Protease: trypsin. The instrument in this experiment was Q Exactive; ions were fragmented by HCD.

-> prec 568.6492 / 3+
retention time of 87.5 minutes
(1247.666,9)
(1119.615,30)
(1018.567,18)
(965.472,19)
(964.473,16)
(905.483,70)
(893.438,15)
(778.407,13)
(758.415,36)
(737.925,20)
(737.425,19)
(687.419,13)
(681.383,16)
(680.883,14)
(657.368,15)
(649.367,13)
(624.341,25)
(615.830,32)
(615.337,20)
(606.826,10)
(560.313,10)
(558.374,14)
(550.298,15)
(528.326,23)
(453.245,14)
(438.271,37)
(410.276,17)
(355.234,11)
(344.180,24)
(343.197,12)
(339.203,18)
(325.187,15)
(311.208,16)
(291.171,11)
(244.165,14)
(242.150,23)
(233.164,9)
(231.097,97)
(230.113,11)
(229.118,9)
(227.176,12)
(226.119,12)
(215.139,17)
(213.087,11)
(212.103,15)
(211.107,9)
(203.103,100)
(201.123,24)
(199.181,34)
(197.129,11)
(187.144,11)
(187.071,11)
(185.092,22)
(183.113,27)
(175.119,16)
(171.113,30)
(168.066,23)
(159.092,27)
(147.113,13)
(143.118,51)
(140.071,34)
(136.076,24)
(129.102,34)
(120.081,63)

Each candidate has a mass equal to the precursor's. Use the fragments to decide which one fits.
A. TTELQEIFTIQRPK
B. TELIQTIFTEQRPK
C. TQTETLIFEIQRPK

Choice B (TELIQTIFTEQRPK).

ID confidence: near certain
Peak assignments:
imm F: 120.081
y1-H2O: 129.102
y1: 147.113
internal TI-CO: 187.144
internal TI-H2O: 197.129
internal LI-CO: 199.181
a2: 203.103
internal QT-H2O: 212.103
b2-H2O: 213.087
internal TI: 215.139
internal LI: 227.176
internal QT: 230.113
b2: 231.097
internal IQ: 242.150
y2: 244.165
internal IQT-H2O: 325.187
internal IQT: 343.197
b3: 344.180
internal LIQ: 355.234
y7++: 453.245
y4: 528.326
y9++: 560.313
y10-H2O++: 615.337
y10-NH3++: 615.830
y10++: 624.341
y5: 657.368
y11++: 680.883
y11++ M+1: 681.383
y12++: 737.425
y12++ M+1: 737.925
y6: 758.415
y7: 905.483
y8: 1018.567
y9: 1119.615
y10: 1247.666